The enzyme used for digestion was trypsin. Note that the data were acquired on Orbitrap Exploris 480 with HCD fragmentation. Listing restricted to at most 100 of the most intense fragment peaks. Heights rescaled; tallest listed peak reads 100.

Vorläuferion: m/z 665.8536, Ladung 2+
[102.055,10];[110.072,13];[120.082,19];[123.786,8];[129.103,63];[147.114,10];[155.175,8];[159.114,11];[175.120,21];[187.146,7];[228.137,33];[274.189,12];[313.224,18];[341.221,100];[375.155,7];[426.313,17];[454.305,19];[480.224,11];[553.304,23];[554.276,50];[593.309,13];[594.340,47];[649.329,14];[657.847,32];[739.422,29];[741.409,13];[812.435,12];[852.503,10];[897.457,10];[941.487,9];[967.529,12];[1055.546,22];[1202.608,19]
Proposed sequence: KFNEAFPPGPAR (0.99)
Chemical formula: C62H91N17O16
Precursor mass error: +7.3 ppm
Share of listed intensity explained: 24%
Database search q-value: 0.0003
Source protein: YkgJ family cysteine cluster protein (C3Y92_02885, A0A4P6HK66)
Position in protein: 61-72
Precursor neutral mass: 1329.693 Da
Stretches of unproven order: P7-A11
Assigned peaks: Imm-E = 102.06; Imm-F = 120.08; y1 = 175.12; y6 = 594.34; y7 = 741.41; y8 = 812.44; y9 = 941.49; y10 = 1055.55; y11 = 1202.61